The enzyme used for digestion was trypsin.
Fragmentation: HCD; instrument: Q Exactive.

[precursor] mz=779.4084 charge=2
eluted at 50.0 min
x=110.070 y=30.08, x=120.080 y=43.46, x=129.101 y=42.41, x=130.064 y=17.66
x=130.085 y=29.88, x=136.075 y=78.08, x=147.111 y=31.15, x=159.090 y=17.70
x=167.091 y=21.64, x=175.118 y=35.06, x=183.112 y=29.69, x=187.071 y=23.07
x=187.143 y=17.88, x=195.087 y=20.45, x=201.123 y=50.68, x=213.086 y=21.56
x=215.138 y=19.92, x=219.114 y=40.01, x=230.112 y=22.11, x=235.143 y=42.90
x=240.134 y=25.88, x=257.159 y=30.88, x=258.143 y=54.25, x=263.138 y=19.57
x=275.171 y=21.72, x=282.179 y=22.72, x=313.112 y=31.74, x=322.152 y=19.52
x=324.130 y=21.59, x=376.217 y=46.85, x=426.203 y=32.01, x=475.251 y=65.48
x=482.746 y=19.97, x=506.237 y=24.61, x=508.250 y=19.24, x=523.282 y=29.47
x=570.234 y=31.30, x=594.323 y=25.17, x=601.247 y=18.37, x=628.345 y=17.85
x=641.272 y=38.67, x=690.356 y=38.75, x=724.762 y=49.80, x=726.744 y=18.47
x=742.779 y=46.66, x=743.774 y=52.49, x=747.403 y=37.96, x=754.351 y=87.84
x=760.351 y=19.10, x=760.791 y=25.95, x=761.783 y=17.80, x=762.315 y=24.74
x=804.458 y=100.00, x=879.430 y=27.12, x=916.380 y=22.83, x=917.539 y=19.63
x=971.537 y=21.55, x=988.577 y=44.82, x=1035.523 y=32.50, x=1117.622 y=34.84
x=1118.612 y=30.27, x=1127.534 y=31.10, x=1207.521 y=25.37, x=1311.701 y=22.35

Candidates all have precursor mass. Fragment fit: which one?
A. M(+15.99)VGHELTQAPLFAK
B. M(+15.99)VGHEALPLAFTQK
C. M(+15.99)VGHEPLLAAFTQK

Candidate B, M(+15.99)VGHEALPLAFTQK. Matched ions (b and y): 5 for A, 16 for B and 11 for C.

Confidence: very strong
Interpreted peaks: y7 at 804.458; b7 at 754.351; y2-NH3 at 258.143; y3 at 376.217; y9 at 988.577; imm F at 120.080; y1-H2O at 129.101; a2 at 219.114; b7-CH4SO at 690.356; b6 at 641.272; precursor-CH4SO 2+ at 747.403; y10 at 1117.622; b10 at 1035.523; b8 2+ at 426.203; b5 at 570.234; y1 at 147.111; y2-H2O at 257.159; imm H at 110.070; y1-NH3 at 130.085; b2-CH4SO at 183.112; y4 at 523.282; b3-CH4SO at 240.134; y5 at 594.323; b5-CH4SO at 506.237; internal-ALP at 282.179; y12 at 1311.701; internal-TQ at 230.112; y2 at 275.171; internal-GH-CO at 167.091; internal-GHE at 324.130; y9-NH3 at 971.537; internal-GH at 195.087; b9 2+ at 482.746; y8 at 917.539